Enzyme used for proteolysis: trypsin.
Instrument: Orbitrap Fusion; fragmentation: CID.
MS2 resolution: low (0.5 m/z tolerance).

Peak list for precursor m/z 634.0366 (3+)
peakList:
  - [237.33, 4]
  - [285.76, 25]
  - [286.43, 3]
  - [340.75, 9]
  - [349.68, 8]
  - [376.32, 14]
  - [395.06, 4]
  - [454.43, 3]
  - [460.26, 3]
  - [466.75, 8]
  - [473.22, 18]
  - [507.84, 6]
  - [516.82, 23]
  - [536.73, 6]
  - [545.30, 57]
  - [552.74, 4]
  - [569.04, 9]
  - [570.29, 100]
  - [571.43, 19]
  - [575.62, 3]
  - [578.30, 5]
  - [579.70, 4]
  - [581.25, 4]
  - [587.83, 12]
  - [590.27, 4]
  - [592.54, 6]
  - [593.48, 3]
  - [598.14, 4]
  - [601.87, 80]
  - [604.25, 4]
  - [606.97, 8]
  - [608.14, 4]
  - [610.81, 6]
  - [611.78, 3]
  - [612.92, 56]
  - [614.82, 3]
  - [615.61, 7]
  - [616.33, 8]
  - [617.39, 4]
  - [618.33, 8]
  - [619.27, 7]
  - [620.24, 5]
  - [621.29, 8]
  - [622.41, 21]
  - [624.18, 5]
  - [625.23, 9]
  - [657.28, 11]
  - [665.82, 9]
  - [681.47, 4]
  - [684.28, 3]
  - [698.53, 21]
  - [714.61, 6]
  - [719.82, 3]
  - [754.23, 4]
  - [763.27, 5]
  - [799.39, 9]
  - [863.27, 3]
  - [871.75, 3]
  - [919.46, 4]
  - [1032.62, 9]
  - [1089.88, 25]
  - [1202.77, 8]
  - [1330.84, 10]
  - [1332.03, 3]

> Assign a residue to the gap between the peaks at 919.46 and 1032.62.
The peaks are 113.16 apart, matching leucine or isoleucine (L/I) with residue mass 113.08.

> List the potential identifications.
[TMT6plex]-EK[Acetyl]FENLGIQPPK[TMT6plex]
How sure: confident, 99%

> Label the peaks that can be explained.
y1 376.32 | y2²⁺ 237.33 | y3 570.29 | y3²⁺ 285.76 | y4 698.53 | y9²⁺ 612.92 | b5 919.46 | b6 1032.62 | b6²⁺ 516.82 | b7²⁺ 545.30 | b8 1202.77 | b8²⁺ 601.87 | b9 1330.84 | b9²⁺ 665.82 | b10²⁺ 714.61 | y4-NH3 681.47 | b6-H2O²⁺ 507.84 | y3 iso1 571.43 | b9 iso1 1332.03